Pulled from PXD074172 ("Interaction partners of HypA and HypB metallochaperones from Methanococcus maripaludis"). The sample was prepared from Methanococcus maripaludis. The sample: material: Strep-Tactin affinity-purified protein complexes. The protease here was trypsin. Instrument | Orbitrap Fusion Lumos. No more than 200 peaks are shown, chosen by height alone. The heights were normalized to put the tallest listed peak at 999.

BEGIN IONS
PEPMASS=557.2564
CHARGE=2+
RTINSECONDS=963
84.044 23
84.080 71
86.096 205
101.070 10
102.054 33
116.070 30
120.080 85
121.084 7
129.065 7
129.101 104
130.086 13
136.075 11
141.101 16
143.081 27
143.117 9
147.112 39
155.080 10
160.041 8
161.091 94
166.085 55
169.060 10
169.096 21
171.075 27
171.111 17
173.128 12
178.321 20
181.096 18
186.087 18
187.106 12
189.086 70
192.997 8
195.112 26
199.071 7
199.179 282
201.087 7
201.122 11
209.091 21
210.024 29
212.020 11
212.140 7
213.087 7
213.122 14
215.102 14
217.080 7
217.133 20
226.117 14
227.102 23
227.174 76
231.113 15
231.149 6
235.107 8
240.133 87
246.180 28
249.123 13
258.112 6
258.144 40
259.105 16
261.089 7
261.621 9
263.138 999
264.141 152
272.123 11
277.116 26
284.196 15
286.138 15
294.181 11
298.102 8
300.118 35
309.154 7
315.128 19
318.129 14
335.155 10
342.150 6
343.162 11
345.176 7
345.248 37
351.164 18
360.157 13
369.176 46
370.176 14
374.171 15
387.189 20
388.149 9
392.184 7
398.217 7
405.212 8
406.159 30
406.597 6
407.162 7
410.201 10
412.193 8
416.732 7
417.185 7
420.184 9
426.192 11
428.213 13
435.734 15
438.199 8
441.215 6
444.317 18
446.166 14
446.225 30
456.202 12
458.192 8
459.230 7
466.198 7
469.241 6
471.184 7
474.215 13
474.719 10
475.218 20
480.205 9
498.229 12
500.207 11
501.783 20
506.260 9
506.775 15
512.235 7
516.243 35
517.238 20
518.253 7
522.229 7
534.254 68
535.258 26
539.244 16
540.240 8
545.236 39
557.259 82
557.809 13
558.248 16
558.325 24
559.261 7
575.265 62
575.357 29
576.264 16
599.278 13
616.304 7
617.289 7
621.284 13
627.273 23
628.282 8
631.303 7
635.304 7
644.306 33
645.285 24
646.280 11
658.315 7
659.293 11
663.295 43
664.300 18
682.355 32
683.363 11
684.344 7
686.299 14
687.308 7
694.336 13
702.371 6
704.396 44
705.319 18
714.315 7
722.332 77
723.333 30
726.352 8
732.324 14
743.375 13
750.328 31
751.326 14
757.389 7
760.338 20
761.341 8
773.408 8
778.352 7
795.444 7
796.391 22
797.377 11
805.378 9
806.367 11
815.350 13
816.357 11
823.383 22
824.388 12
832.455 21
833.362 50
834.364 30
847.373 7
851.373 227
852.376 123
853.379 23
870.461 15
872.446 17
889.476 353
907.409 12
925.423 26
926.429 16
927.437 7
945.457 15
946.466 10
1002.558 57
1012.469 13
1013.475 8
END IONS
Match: TSEKEFEPF 99%
Elemental formula: C51H72N10O18 | Matched intensity: 51% | Bond coverage: 8 of 8 | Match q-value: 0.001 | Order not fixed by the main ion series: none
Fragment annotation: imm. E-H2O 84.04, imm. K-NH3 84.08, imm. E 102.05, imm. F 120.08, imm. F M+1 121.08, a2 161.09, y1 166.09, b2-H2O 171.08, b2 189.09, internal SE-H2O 199.07, internal EP-H2O 209.09, b4-NH3 2+ 215.10, internal SE 217.08, internal EP 227.10, internal EK-H2O 240.13, internal EF-CO 249.12, internal EK 258.14, internal EF-H2O 259.11, y2 263.14, y2 M+1 264.14, internal EF 277.12, b3-H2O 300.12, b3 318.13, internal SEK 345.18, y3-H2O 374.17, internal EFE-H2O 388.15, y3 392.18, internal KEF 405.21, internal EFE 406.16, internal EFE M+1 407.16, b7-H2O 2+ 417.19, b7 2+ 426.19, b4-H2O 428.21, b4 446.23, b8-NH3 2+ 466.20, internal SEKE 474.22, internal EKEF 534.25, internal EKEF M+1 535.26, y4 539.24, p 2+ 557.26, b5 575.27, b5 M+1 576.26, a6 694.34, b6 722.33, b6 M+1 723.33, y6 796.39, a7 823.38, a7 M+1 824.39, b7-H2O 833.36, b7-H2O M+1 834.36, b7 851.37, b7 M+1 852.38, b7 M+2 853.38, y7-H2O 907.41, y7 925.42, y7 M+1 926.43, y7 M+2 927.44, y8 1012.47, y8 M+1 1013.48